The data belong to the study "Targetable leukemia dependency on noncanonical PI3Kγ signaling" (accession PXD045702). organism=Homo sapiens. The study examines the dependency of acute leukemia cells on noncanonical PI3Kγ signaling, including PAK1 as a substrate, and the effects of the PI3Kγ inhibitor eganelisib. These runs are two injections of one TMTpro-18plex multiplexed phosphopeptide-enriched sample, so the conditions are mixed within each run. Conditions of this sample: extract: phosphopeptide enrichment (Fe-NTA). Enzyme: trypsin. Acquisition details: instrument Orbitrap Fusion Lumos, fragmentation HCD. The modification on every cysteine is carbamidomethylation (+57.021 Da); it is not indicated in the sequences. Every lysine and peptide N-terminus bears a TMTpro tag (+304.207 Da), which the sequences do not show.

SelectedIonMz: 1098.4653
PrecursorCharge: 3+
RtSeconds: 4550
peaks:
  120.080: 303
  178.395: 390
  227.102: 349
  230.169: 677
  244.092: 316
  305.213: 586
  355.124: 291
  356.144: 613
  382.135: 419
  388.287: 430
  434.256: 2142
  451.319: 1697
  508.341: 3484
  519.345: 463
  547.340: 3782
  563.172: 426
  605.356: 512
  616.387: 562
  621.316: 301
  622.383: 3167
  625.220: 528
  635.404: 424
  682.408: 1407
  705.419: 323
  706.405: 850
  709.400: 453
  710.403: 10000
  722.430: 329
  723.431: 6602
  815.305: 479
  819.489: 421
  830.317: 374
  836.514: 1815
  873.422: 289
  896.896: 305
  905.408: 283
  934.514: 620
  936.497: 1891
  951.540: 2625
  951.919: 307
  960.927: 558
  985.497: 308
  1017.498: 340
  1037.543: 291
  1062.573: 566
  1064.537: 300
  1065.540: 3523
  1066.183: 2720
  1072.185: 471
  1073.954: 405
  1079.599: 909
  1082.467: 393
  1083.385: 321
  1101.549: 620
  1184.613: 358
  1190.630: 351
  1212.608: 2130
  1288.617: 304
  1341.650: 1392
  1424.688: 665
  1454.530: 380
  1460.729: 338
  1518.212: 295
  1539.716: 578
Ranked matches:
- ELYPEEFET[Phospho]DS[Phospho]S[Phospho]DQQDITNGK: highly likely
Mods: phosphorylation on T9, phosphorylation on S11 and phosphorylation on S12
Source protein: Isoform 2 of Uncharacterized protein NKAPD1 (NKAPD1, Q6ZUT1-2)
Species: Homo sapiens
Order taken from the database: P4-E5, T9-Q14
Interpreted peaks: 120.080 is imm. F | 227.102 is PE internal | 244.092 is DQ internal | 305.213 is intact tag | 356.144 is PEE internal | 434.256 is b1 | 451.319 is y1 | 508.341 is y2 | 519.345 is a2 | 547.340 is b2 | 605.356 is y3-NH3 | 622.383 is y3 | 682.408 is a3 | 705.419 is y4-H2O | 706.405 is y4-NH3 | 710.403 is b3 | 723.431 is y4 | 819.489 is y5-NH3 | 836.514 is y5 | 934.514 is y6-NH3 | 936.497 is b5 | 951.540 is y6 | 1037.543 is a6 | 1062.573 is y7-NH3 | 1065.540 is b6 | 1079.599 is y7 | 1184.613 is a7 | 1190.630 is y8-NH3 | 1212.608 is b7 | 1341.650 is b8 | 1424.688 is b9-H3PO4 | 1539.716 is b10-H3PO4